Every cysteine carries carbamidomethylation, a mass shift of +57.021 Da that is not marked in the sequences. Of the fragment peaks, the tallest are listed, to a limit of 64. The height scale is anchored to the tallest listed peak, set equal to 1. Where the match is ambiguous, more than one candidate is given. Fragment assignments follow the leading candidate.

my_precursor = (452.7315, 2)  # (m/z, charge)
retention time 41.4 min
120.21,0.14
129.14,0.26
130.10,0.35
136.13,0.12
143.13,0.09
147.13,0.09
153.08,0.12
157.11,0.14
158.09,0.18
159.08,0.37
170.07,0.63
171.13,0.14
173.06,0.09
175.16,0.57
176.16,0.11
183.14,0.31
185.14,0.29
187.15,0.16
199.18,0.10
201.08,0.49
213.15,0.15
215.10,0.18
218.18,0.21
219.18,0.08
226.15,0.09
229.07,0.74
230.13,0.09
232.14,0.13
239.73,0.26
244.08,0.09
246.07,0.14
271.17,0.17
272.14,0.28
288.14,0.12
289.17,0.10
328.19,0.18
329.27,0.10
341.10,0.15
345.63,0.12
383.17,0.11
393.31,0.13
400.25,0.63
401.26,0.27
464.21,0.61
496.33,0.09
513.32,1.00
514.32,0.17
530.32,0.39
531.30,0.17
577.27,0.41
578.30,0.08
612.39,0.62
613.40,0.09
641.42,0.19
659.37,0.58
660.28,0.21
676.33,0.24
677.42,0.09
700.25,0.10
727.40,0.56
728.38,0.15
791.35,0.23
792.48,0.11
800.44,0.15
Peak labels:
175.16,y1 +R
577.27,y4 +EIC
676.33,y5 +V
229.07,b2 +EV
328.19,b3 +V
157.11,y1-H2O
158.09,y1-NH3
201.08,a2
578.30,y4 M+1
677.42,y5 M+1
Best match: EVVEICR
Conf.: 65%

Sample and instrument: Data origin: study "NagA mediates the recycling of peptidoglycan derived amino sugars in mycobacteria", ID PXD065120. The specimen is from Mycolicibacterium smegmatis. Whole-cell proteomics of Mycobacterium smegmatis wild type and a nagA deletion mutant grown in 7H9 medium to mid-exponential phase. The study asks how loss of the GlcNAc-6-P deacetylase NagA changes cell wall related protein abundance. Digestion protease: trypsin. Instrument for these spectra: Orbitrap Fusion. MS2 resolution: low (0.5 m/z tolerance).